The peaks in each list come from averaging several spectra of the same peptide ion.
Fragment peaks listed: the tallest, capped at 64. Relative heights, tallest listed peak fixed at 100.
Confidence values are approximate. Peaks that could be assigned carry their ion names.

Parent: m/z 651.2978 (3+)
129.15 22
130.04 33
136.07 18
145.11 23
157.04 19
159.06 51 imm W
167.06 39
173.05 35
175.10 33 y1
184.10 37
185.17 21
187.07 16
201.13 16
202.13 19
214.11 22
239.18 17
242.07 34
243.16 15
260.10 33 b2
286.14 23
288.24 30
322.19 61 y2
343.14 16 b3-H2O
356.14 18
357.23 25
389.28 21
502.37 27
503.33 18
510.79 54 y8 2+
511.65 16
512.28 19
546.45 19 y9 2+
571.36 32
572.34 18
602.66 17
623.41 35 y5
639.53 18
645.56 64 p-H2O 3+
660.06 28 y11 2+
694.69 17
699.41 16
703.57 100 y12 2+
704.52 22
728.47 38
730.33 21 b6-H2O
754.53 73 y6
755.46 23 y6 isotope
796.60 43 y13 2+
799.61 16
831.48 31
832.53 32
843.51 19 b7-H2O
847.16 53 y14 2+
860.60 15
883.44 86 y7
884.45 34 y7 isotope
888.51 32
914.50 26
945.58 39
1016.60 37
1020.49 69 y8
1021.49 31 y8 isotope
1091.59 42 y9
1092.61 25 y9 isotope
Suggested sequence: QMTWSNLAHEMTAEFR, high
Modifications: none; Formula: C84H126N24O26S2; Theoretical neutral mass: 1950.8717 Da; Bonds covered: 11 of 15; Residues whose order the peaks leave open: Q1-M2, N6-L7, T12-E14

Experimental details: The material is from Zea mays. The fragments were produced by HCD. Fragment m/z values are accurate only to about 0.5.